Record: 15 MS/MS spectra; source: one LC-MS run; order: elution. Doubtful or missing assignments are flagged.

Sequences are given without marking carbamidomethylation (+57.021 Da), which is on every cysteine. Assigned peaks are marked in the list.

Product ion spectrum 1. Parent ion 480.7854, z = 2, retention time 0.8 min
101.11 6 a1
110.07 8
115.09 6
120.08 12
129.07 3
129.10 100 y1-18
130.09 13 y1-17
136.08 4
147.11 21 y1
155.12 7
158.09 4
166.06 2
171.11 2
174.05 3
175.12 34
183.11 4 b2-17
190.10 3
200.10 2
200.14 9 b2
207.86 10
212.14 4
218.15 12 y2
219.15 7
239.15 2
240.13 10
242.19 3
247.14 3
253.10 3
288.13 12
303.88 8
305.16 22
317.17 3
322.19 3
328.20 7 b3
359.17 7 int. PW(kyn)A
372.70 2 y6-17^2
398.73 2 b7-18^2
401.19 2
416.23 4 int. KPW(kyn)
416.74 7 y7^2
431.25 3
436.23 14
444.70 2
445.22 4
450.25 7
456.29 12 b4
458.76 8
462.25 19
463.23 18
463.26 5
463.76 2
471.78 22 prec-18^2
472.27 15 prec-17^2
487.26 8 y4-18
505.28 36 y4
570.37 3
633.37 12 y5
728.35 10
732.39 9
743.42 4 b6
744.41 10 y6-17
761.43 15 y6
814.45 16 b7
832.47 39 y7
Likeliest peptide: KAQKPW(kyn)AK (confidence 90%)
Modifications: oxidation to kynurenine on W6; Measured neutral mass: 959.556 Da

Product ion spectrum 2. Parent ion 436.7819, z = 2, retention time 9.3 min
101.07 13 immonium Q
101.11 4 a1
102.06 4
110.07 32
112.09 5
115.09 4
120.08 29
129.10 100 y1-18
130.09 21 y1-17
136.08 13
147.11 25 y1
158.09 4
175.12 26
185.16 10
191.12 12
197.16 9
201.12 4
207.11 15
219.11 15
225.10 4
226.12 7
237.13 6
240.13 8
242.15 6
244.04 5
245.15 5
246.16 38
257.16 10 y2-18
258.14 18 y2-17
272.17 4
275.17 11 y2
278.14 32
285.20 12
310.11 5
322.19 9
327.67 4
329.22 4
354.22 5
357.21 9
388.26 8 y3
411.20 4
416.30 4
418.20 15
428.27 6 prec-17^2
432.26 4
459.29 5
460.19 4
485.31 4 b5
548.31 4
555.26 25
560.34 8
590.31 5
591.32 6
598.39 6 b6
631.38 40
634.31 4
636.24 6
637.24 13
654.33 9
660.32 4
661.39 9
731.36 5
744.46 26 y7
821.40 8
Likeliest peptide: KAAITLQK (confidence 35%); alternatively KIIKDQK (confidence 15%)
Measured neutral mass: 871.549 Da

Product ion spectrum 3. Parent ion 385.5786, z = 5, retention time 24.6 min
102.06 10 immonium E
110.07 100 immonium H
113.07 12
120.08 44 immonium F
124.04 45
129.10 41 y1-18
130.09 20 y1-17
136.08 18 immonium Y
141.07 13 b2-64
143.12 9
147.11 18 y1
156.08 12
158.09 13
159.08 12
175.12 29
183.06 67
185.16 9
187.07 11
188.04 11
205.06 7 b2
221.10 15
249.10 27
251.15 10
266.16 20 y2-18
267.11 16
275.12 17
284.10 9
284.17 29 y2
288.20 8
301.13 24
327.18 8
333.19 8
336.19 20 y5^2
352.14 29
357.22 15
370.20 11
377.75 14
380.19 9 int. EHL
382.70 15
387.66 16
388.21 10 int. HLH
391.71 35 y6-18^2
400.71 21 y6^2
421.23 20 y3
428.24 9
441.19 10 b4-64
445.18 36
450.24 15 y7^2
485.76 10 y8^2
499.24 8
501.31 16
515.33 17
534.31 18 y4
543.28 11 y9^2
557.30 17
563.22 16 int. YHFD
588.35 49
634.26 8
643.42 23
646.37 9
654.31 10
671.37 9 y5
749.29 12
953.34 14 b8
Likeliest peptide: GM(ox)YHFDADAVEHLHHK selected as M+1 (confidence 99%)
Modifications: oxidation on M2; Protein: Nebulette (NEBL, O76041); Protein positions: 313-328; Species: Homo sapiens; Measured neutral mass: 1922.857 Da (M+1 peak)

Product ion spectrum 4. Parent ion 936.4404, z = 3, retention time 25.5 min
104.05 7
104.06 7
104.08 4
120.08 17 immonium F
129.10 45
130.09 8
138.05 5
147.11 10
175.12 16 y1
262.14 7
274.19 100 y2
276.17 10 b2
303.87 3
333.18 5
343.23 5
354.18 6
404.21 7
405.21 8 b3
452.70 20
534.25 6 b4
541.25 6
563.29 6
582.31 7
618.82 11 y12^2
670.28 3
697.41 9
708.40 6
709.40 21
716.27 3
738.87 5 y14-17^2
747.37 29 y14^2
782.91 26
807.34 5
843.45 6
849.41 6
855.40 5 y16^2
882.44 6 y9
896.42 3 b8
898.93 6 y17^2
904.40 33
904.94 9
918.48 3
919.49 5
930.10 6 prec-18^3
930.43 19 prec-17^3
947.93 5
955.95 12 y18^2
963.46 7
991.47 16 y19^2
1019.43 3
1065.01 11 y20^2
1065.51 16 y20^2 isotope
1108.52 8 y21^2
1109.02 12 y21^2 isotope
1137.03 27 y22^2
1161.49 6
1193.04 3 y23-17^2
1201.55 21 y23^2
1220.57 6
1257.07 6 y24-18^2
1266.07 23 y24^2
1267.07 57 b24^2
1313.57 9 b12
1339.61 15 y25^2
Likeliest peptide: KFEEGSFANSTDQEPTRPQPGGGDVR selected as M+1 (confidence 99%)
Modifications: none; Protein: Xin actin-binding repeat-containing protein 1 (XIRP1, Q702N8); Protein positions: 129-154; Species: Homo sapiens; Measured neutral mass: 2806.299 Da (M+1 peak)

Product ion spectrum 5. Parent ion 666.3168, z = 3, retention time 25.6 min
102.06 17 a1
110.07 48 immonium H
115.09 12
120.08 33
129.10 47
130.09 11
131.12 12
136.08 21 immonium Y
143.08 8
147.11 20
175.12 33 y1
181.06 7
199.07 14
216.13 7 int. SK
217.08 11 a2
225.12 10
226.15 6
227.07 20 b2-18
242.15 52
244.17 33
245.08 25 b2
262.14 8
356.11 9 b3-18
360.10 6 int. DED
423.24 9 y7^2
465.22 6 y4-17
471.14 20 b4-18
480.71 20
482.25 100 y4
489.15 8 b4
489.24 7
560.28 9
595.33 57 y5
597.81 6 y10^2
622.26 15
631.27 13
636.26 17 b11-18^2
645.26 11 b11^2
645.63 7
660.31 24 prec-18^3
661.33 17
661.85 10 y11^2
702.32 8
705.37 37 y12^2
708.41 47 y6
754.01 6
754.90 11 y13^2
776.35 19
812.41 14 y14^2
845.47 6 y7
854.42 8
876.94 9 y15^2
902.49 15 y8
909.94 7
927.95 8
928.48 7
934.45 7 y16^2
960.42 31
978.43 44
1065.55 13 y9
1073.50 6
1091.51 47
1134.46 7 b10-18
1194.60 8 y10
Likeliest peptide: EDEDVSKEYGHLLP(ox)GHR (confidence 70%)
Measured neutral mass: 1995.929 Da

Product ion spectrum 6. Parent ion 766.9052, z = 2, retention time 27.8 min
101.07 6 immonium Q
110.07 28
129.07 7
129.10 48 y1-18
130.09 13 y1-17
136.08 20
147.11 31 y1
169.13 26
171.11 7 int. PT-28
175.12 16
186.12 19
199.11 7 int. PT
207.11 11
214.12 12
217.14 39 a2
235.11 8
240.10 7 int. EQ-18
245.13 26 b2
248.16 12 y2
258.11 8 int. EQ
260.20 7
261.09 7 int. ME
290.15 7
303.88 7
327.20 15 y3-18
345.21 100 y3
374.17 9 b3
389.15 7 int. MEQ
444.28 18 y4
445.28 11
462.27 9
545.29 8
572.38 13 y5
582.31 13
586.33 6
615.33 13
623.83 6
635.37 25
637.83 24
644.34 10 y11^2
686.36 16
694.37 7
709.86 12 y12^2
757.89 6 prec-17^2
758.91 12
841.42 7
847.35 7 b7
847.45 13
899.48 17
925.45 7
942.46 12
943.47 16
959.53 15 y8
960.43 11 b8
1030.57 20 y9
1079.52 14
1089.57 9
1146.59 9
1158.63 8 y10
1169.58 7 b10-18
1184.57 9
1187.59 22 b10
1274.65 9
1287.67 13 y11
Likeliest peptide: LMEQACNIKVPTK selected as M+1 (confidence 99%)
Modifications: only the fixed ones; Protein: Rab GTPase-activating protein 1-like (RABGAP1L, Q5R372); Protein positions: 772-784; Species: Homo sapiens; Measured neutral mass: 1531.796 Da (M+1 peak)

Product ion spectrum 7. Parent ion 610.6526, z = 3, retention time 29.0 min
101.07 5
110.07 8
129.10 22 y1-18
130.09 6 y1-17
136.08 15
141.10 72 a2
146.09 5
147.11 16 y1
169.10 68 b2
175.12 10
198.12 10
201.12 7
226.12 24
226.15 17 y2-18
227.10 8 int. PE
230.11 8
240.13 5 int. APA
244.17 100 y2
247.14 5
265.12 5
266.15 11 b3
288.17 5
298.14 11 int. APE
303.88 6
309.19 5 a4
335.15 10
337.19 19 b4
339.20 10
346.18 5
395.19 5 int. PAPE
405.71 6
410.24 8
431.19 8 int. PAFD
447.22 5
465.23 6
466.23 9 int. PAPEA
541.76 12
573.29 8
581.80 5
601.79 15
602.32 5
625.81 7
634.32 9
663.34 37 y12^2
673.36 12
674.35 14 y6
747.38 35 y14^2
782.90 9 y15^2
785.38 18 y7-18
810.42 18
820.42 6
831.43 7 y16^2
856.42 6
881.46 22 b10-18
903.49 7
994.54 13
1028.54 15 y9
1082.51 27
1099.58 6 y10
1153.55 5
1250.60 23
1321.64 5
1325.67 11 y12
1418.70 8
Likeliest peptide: PAPAPAPEAPKEPAFDPK (confidence 99%)
Modifications: none; Protein: Myosin light chain 4 (MYL4, P12829); Protein positions: 25-42; Species: Homo sapiens; Measured neutral mass: 1828.936 Da

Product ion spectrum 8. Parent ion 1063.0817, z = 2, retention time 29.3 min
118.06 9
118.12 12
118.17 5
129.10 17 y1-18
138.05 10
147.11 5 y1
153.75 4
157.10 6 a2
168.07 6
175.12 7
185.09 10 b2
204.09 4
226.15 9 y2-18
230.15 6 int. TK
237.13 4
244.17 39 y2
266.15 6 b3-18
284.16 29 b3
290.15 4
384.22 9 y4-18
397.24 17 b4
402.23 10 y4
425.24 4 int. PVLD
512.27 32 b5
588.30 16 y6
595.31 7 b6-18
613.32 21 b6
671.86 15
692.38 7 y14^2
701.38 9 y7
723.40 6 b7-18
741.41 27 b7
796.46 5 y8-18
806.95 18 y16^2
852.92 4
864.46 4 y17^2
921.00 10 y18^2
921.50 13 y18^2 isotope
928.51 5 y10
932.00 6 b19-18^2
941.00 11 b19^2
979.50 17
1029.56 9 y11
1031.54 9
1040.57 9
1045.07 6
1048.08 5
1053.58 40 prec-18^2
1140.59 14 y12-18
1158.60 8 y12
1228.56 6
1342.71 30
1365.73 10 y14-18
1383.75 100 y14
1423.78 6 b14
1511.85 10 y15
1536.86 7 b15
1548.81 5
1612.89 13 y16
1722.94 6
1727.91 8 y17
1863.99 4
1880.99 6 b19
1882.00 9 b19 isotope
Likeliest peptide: SPVLDTKPKETGGILGEGTPK selected as M+1 (confidence 99%)
Modifications: none; Protein: Chloride channel CLIC-like protein 1 (CLCC1, Q96S66); Protein positions: 464-484; Species: Homo sapiens; Measured neutral mass: 2124.149 Da (M+1 peak)

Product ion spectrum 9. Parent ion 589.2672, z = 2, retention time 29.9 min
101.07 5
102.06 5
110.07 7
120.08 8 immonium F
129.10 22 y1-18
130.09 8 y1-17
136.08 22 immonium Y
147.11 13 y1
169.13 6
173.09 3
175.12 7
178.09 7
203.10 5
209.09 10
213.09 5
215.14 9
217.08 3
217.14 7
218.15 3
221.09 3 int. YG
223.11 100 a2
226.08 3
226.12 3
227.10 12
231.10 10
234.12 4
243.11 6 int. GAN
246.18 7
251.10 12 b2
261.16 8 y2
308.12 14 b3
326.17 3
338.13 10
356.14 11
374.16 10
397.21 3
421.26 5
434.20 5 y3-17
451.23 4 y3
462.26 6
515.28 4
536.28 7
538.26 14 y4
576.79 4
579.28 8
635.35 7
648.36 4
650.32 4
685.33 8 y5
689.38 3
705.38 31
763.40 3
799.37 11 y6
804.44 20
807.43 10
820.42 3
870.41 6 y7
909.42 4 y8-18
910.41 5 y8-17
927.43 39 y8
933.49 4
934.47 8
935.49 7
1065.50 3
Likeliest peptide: SYGANFSW(kyn)NK (confidence 90%)
Modifications: oxidation to kynurenine on W8; Protein: NADH dehydrogenase [ubiquinone] iron-sulfur protein 4, mitochondrial (NDUFS4, O43181); Protein positions: 159-168; Species: Homo sapiens; Measured neutral mass: 1176.520 Da

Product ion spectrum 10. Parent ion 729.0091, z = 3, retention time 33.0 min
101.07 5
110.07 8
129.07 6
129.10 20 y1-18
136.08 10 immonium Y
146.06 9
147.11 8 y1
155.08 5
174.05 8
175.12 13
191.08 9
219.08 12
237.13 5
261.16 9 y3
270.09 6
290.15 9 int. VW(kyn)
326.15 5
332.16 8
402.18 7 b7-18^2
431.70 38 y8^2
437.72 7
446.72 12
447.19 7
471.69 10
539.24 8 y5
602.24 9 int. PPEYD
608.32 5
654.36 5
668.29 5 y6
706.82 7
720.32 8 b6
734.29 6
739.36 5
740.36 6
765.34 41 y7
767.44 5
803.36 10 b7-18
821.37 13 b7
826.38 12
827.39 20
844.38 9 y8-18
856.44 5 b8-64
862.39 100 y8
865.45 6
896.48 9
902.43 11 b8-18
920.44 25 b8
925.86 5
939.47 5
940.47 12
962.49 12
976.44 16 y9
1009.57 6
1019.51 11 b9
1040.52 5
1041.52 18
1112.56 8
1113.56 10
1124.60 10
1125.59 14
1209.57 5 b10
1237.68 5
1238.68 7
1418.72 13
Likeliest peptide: VSKEEM(ox)TVVW(kyn)NPPEYDGGK (confidence 90%)
Modifications: oxidation on M6 and oxidation to kynurenine on W10; Protein: Titin (TTN, Q8WZ42); Protein positions: 19334-19352; Species: Homo sapiens; Measured neutral mass: 2184.005 Da

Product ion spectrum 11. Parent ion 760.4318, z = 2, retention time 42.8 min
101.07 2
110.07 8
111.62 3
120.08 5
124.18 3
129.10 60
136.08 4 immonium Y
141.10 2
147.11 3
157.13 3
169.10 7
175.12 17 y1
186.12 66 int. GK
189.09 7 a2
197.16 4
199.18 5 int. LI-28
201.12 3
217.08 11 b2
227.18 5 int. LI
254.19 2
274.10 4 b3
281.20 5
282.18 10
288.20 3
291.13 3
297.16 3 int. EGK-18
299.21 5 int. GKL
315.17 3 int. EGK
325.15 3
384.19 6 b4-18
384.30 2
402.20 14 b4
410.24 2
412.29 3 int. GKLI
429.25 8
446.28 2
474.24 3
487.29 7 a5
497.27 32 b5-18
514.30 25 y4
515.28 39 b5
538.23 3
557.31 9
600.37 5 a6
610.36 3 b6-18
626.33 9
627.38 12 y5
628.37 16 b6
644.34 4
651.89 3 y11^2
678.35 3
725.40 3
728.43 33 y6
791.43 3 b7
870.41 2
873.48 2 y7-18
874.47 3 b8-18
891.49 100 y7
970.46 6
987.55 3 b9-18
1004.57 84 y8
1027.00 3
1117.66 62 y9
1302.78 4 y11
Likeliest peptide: SEGKLIYTLPLER selected as M+1 (confidence 99%)
Modifications: none; Protein: ABC-type organic anion transporter ABCA8 (ABCA8, O94911); Protein positions: 742-754; Species: Homo sapiens; Measured neutral mass: 1518.849 Da (M+1 peak)

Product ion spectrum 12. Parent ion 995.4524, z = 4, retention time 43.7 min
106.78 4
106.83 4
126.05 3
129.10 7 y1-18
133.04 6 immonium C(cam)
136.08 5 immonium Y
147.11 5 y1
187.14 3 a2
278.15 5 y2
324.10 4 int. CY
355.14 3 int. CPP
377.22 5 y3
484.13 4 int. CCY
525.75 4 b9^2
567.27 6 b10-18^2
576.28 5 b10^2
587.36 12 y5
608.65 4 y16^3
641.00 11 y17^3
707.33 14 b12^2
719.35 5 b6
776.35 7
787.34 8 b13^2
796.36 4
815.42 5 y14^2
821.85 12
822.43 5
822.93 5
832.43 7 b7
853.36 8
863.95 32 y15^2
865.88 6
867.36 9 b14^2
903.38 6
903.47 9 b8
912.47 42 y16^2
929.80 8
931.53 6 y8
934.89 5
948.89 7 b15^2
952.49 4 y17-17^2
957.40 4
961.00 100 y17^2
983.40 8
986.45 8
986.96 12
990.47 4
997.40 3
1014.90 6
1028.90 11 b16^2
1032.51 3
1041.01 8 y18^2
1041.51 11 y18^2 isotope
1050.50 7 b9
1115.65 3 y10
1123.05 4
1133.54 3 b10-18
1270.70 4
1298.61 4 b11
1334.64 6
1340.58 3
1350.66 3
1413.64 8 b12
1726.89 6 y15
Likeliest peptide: TLTHEHLAM(ox)TFDCCYCPPPPCQEAISKEPIVMK selected as M+2 (confidence 99%)
Modifications: oxidation on M9; Protein: N-acetyltaurine hydrolase (PTER, Q96BW5); Protein positions: 23-55; Species: Homo sapiens; Measured neutral mass: 3977.780 Da (M+2 peak)

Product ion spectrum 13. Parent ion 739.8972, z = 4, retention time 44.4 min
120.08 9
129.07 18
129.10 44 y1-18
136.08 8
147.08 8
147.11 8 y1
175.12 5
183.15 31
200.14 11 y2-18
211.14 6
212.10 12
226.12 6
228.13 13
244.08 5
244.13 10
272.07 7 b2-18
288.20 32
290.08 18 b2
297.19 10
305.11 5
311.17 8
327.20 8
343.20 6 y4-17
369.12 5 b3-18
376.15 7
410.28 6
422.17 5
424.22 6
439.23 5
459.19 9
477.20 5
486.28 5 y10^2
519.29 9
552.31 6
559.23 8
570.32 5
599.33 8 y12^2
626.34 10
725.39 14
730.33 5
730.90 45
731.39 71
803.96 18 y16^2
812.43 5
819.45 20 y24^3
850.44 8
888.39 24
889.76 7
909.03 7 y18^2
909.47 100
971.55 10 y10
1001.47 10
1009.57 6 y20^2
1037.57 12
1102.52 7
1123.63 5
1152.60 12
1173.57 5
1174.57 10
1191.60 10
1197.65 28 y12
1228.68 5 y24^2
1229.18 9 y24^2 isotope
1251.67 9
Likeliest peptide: ECPIPNVQNSPIPAKLPEPVKASEAAAK selected as M+1 (confidence 90%)
Modifications: only the fixed ones; Protein: AP2-associated protein kinase 1 (AAK1, Q2M2I8); Protein positions: 318-345; Species: Homo sapiens; Measured neutral mass: 2955.560 Da (M+1 peak)

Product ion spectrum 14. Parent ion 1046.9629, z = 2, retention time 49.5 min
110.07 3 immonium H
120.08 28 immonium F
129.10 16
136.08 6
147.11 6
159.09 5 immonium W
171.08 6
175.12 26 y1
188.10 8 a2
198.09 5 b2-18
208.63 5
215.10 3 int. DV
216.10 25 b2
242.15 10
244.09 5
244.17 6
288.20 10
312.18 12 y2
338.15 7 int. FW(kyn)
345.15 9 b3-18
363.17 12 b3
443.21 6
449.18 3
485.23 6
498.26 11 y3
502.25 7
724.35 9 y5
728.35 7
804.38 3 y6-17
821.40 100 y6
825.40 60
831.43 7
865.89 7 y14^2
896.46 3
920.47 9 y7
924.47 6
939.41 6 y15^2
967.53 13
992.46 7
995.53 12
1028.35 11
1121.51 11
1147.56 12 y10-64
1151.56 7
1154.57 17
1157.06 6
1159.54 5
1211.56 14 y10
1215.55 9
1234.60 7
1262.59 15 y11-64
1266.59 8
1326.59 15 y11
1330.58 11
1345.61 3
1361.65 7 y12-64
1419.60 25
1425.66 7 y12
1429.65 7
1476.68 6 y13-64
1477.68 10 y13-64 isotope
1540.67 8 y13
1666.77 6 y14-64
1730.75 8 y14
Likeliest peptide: NTFW(kyn)DVDGSM(ox)VPPEWHR (confidence 90%)
Modifications: oxidation to kynurenine on W4 and oxidation on M10; Protein: NADH dehydrogenase [ubiquinone] 1 alpha subcomplex subunit 12 (NDUFA12, Q9UI09); Protein positions: 72-88; Species: Homo sapiens; Measured neutral mass: 2091.911 Da

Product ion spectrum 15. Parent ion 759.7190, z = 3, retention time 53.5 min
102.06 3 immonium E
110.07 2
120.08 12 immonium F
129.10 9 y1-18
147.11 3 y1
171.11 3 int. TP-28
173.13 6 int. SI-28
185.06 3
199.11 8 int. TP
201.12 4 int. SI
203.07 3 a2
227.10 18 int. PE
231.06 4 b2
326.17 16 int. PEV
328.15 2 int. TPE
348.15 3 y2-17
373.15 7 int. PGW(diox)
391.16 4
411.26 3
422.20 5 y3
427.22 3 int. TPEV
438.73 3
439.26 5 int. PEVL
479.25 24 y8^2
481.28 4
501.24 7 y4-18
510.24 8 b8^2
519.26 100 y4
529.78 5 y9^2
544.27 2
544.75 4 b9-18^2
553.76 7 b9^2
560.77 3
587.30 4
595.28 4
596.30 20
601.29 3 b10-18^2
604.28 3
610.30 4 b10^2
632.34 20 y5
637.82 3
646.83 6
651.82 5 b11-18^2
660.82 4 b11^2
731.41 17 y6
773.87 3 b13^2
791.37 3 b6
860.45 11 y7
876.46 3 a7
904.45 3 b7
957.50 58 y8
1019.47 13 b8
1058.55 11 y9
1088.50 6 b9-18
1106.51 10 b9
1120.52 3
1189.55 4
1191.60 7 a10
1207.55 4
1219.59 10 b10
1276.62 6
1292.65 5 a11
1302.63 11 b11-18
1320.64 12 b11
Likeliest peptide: DDFKRELDSITPEVLPGW(diox)K (confidence 90%)
Modifications: dioxidation on W18; Protein: MICOS complex subunit MIC60 (IMMT, Q16891); Protein positions: 367-385; Species: Homo sapiens; Measured neutral mass: 2276.135 Da

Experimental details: Sample: Homo sapiens. The peptides result from digestion with trypsin. Instrument: Q Exactive, HCD.